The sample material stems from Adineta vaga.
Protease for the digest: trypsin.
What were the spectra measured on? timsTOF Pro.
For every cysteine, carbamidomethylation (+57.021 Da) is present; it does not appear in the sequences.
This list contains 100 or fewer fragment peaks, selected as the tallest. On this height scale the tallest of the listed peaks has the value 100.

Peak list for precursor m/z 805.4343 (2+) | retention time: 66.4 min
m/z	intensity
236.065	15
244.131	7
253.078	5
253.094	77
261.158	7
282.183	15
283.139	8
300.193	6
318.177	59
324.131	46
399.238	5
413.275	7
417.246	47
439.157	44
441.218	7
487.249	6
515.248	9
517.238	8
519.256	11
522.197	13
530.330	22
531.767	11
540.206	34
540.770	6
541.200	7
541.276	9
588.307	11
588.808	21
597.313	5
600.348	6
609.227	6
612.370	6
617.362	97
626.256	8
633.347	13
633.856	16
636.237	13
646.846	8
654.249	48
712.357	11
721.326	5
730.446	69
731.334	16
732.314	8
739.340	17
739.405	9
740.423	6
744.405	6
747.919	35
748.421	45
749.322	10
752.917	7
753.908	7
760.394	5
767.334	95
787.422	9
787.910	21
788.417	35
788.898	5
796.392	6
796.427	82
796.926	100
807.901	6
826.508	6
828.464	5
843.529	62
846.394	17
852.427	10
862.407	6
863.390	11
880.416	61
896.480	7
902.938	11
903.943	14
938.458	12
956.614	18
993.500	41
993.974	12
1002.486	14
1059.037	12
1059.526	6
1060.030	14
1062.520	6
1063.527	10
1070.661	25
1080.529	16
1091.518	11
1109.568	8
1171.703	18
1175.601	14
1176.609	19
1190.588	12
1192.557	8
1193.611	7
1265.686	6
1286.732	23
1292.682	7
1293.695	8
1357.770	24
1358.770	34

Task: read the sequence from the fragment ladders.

Taking the precursor at m/z 805.4343 with its charge of 2+, we get a neutral mass of 1608.854 Da.

y ladder, read from the C-terminal end, beginning with water plus a proton (19.018):
y2 261.158: +242.140 = maybe E + L/I, or K + N; order not shown
y3 318.177: +57.019 = G
y4 417.246: +99.069 = V
y5 530.330: +113.084 = L/I
y6 617.362: +87.032 = S
y7 730.446: +113.084 = L/I
y8 843.529: +113.083 = L/I
y9 956.614: +113.085 = L/I
y10 1070.661: +114.047 = N
y11 1171.703: +101.042 = T
y12 1286.732: +115.029 = D
y13 1357.770: +71.038 = A
Taking the last y ion from MH+ leaves 252.09 = maybe D + H; order not shown

b series, read from the N-terminus, starting from a proton (1.007):
b2 253.094: +252.087 = maybe D + H; order not shown
b3 324.131: +71.037 = A
b4 439.157: +115.026 = D
b5 540.206: +101.049 = T
b6 654.249: +114.043 = N
b7 767.334: +113.085 = L/I
b8 880.416: +113.082 = L/I
b9 993.500: +113.084 = L/I
b10 1080.529: +87.029 = S
b11 1193.611: +113.082 = L/I
b12 1292.682: +99.071 = V
From the final b ion to the whole peptide (MH+ minus water): 299.17 = maybe L/I + W; order not shown

That gives [gap 252.087]ADTNLLLSLVG[gap 242.140]; these steps do not settle the rest. L is written for L/I.

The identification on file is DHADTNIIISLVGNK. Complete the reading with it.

252.087 = DH (calculated 252.086)
242.140 = NK (calculated 242.138)
Its calculated mass is 1608.847 Da, and the precursor gives 1608.854.

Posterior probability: 0.99
Matched peaks: 261.158 (y_2) | 318.177 (y_3) | 417.246 (y_4) | 530.330 (y_5) | 617.362 (y_6) | 730.446 (y_7) | 843.529 (y_8) | 956.614 (y_9) | 1070.661 (y_10) | 1171.703 (y_11) | 1286.732 (y_12) | 1357.770 (y_13) | 747.919 (y_14(2+)) | 253.094 (b_2) | 324.131 (b_3) | 439.157 (b_4) | 540.206 (b_5) | 654.249 (b_6) | 767.334 (b_7) | 880.416 (b_8) | 993.500 (b_9) | 1080.529 (b_10) | 540.770 (b_10(2+)) | 1193.611 (b_11) | 597.313 (b_11(2+)) | 1292.682 (b_12) | 646.846 (b_12(2+)) | 244.131 (y_2-NH3) | 399.238 (y_4-H2O) | 826.508 (y_8-NH3) | 739.405 (y_14-NH3(2+)) | 522.197 (b_5-H2O) | 636.237 (b_6-H2O) | 749.322 (b_7-H2O) | 862.407 (b_8-H2O) | 863.390 (b_8-NH3) | 1062.520 (b_10-H2O) | 531.767 (b_10-H2O(2+)) | 1175.601 (b_11-H2O) | 588.307 (b_11-H2O(2+)) | 626.256 (a_6) | 739.340 (a_7) | 852.427 (a_8) | 796.427 (precursor-H2O(2+)) | 282.183 (int SLV-H2O) | 300.193 (int SLV) | 413.275 (int ISLV) | 748.421 (y_14(2+)+i) | 796.926 (precursor-H2O(2+)+i) | 1176.609 (b_11-H2O+i) | 1293.695 (b_12+i) | 1358.770 (y_13+i)